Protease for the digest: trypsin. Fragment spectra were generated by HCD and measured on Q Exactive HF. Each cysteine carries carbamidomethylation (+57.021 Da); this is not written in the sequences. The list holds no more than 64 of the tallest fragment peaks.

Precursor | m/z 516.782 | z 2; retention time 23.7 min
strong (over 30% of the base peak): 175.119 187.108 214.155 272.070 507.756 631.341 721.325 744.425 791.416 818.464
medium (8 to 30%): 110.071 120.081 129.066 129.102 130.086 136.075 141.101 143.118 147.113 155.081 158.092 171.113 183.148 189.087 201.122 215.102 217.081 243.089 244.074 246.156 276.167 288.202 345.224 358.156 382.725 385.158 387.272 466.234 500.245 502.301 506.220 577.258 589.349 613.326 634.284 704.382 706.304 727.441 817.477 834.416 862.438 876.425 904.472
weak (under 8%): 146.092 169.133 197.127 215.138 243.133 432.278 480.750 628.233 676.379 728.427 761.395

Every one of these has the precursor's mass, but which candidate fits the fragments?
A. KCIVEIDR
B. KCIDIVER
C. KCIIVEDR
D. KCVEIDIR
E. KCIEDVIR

Answer: E (KCIEDVIR).

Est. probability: 90%
Fragment annotation: 158.092 [y_1-NH3] | 175.119 [y_1] | 288.202 [y_2] | 387.272 [y_3] | 502.301 [y_4] | 613.326 [y_5-H2O] | 631.341 [y_5] | 744.425 [y_6]